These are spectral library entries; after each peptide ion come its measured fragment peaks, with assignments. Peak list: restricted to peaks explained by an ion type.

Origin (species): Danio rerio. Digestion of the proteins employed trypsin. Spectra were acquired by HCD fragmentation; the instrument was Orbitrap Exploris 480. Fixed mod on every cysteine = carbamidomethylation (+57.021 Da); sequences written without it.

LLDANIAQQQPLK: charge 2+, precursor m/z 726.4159
```
147.114: 24 [y1]
199.181: 66 [a2]
227.176: 22 [b2]
301.116: 18 [int DAN]
342.203: 28 [b3]
357.249: 54 [y3]
468.279: 12 [y4-NH3]
510.259: 17 [b5-NH3]
613.374: 29 [y5]
741.426: 24 [y6]
812.461: 100 [y7]
925.543: 34 [y8]
1039.590: 41 [y9]
1110.632: 19 [y10]
1225.659: 61 [y11]
```
Confidence: confident, 99%

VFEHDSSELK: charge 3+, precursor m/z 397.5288
```
110.071: 53 [H immonium]
120.081: 100 [F immonium]
129.102: 63 [y1-H2O]
130.086: 32 [y1-NH3]
147.113: 57 [y1]
219.150: 12 [a2]
242.187: 6 [y2-H2O]
249.097: 5 [int EH-H2O]
249.125: 19 [int FE-CO]
253.095: 9 [int HD]
260.197: 33 [y2]
267.108: 8 [int EH]
277.120: 5 [int FE]
408.199: 47 [y7(2+)]
414.178: 8 [int FEH]
463.715: 19 [y8-H2O(2+)]
472.720: 10 [y8(2+)]
546.257: 22 [y9(2+)]
563.304: 14 [y5]
678.329: 28 [y6]
815.397: 20 [y7]
944.435: 4 [y8]
```
Confidence: confident, 99%

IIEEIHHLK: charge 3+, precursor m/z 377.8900
```
110.071: 100 [H immonium]
129.102: 67 [y1-H2O]
130.087: 27 [y1-NH3]
147.113: 44 [y1]
199.180: 17 [a2]
397.259: 15 [y3]
444.241: 9 [y7-H2O(2+)]
453.244: 9 [y7(2+)]
534.316: 12 [y4]
647.402: 7 [y5]
776.440: 12 [y6]
905.484: 16 [y7]
```
Confidence: confident, 99%

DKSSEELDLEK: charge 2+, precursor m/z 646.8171
```
129.102: 100 [y1-H2O]
147.113: 3 [y1]
216.135: 7 [a2]
358.161: 3 [int ELD]
371.228: 4 [y3-H2O]
389.241: 13 [y3]
400.181: 4 [b4-H2O]
418.192: 5 [b4]
529.223: 4 [b5-H2O]
637.810: 5 [precursor-H2O(2+)]
676.279: 10 [b6]
875.435: 5 [y7]
876.394: 9 [a8]
886.376: 9 [b8-H2O]
904.390: 28 [b8]
1032.486: 7 [y9-NH3]
```
Confidence: probable, 90%
Runners-up: DSKSEELDLEK (unlikely, 5%)